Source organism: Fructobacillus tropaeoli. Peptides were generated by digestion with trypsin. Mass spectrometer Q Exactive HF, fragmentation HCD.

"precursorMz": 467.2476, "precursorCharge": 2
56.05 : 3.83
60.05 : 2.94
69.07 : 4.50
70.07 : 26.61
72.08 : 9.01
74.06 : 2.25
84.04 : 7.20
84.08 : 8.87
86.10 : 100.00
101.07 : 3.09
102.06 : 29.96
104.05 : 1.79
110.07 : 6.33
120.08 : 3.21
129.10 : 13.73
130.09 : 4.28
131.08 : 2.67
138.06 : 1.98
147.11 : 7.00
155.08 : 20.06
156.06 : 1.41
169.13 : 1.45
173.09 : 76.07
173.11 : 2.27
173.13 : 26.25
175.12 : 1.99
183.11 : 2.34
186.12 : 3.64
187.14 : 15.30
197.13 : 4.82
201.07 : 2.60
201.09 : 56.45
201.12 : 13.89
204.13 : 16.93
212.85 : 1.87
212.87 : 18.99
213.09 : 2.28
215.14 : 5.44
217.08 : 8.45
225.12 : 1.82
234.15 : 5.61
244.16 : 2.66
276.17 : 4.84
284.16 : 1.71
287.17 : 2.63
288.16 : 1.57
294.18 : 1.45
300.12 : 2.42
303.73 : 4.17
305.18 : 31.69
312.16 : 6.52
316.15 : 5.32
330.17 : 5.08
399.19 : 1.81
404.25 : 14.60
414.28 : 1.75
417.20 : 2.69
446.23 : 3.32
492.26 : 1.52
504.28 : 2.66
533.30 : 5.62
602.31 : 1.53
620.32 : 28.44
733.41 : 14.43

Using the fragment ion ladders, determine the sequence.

The precursor at m/z 467.2476, charge 2+, has a neutral mass of 932.481 Da.

The y series goes from the C-terminus, and its starting value is water plus a proton (19.018):
y1 147.11: +128.09 = K
y2 204.13: +57.02 = G
y3 305.18: +101.05 = T
y4 404.25: +99.07 = V
y5 533.30: +129.05 = E
y6 620.32: +87.02 = S
y7 733.41: +113.09 = L/I
The whole peptide (MH+) lies 200.08 above the last y ion, matching maybe A + E, or C + P; order not shown

Result: [200.08]LSEVTGK, incomplete where a mass is shown. Read L as L or I.

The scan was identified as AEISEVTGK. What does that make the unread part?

Gap 200.08 -> AE (200.080)
Whole peptide: calculated 932.481 Da, measured 932.481.

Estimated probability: 99%
Assignments: 147.11 y(1); 204.13 y(2); 305.18 y(3); 404.25 y(4); 533.30 y(5); 620.32 y(6); 733.41 y(7); 201.09 b(2); 129.10 y(1)-H2O; 130.09 y(1)-NH3; 186.12 y(2)-H2O; 287.17 y(3)-H2O; 288.16 y(3)-NH3; 602.31 y(6)-H2O; 173.09 a(2); 173.13 internal IS-CO; 183.11 internal IS-H2O; 201.12 internal IS; 217.08 internal SE; 312.16 internal EIS-H2O; 316.15 internal SEV; 330.17 internal EIS; 417.20 internal SEVT; 60.05 immonium S; 72.08 immonium V; 74.06 immonium T; 84.04 immonium E-H2O; 84.08 immonium K-NH3; 86.10 immonium L/I; 102.06 immonium E